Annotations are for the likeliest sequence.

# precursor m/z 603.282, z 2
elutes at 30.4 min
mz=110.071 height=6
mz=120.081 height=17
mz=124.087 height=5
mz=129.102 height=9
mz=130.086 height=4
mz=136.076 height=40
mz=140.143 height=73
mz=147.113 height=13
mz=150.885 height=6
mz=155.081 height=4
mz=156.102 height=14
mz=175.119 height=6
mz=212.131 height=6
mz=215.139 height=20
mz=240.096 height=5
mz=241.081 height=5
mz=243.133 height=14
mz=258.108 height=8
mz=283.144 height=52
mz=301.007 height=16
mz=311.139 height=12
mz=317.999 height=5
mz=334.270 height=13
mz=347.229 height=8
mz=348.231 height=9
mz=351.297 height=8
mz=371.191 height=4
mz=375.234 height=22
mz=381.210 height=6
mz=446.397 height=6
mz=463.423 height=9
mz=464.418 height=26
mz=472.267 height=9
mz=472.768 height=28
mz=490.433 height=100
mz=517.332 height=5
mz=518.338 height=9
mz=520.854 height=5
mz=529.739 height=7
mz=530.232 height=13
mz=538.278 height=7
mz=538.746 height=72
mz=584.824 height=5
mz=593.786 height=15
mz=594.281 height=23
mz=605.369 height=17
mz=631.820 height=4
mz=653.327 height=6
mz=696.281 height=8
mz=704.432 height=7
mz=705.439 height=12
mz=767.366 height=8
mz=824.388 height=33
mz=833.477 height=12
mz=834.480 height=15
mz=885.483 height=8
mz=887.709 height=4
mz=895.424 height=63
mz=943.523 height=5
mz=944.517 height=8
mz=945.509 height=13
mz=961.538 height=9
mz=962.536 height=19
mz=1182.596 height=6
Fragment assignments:
mz,ion
175.119,y1 +R
375.234,y2 +K(+72.02)
653.327,y4 +YD
767.366,y5 +N
824.388,y6 +G
895.424,y7 +A
311.139,b2 +YF
283.144,a2
594.281,prec-H2O 2+
120.081,Imm-F
136.076,Imm-Y
Rank 1: YFAGNYDK(+72.02)R
Assignment confidence: strong
Alternative assignments: nothing close
Modifications: lactylation on K8
Bonds covered: 6 of 8
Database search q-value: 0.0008
From protein: Glucose-6-phosphate 1-dehydrogenase (LOC113201756, A0A6J1RR48)
Position in protein: 89-97
Precursor neutral mass: 1204.549 Da

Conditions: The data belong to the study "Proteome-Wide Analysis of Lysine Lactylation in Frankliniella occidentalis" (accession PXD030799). This sample is of Frankliniella sp. BIOUG14947-G11 origin. Recorded for this sample: material: whole insect; extract: anti-lactyllysine immunoaffinity enrichment. Cleaved with trypsin. The spectra come from Q Exactive HF, and fragmentation was by HCD.